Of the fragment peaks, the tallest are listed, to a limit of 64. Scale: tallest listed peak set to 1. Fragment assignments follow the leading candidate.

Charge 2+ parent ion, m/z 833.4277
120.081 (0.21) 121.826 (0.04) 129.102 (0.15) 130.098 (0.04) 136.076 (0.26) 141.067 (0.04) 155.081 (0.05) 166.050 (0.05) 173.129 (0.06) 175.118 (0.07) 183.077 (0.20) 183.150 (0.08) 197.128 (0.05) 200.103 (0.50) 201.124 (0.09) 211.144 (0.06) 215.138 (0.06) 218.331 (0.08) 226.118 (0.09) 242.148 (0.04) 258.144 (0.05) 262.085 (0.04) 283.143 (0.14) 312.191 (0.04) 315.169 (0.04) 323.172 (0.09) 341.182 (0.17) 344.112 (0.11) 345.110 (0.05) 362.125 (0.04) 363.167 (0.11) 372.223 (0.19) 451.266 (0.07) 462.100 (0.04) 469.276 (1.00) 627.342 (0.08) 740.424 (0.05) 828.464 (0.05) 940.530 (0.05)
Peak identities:
m/z 372.223: y3 +PQK
m/z 469.276: y4 +P
m/z 627.342: y6 +GT
m/z 740.424: y7 +L
m/z 940.530: y9 +IS
m/z 200.103: b2 +AQ
m/z 363.167: b3 +Y
m/z 129.102: y1-H2O
m/z 258.144: y2-NH3
m/z 451.266: y4-H2O
m/z 183.077: b2-NH3
m/z 173.129: internal-IS-CO
m/z 201.124: internal-IS
m/z 226.118: internal-PQ
m/z 323.172: internal-PPQ
m/z 120.081: imm(F)
m/z 136.076: imm(Y)
Peptide candidates:
1. AQYFSEISLGTPPQK: very high
Modified residues: none | Molecular formula: C76H116N18O24 | Precursor mass error: -0.1 ppm | Cleavages seen: 7 of 14

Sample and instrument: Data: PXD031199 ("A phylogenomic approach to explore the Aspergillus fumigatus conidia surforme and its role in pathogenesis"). Peptides were produced with trypsin as the protease. Tandem mass spectra were obtained on Q Exactive HF.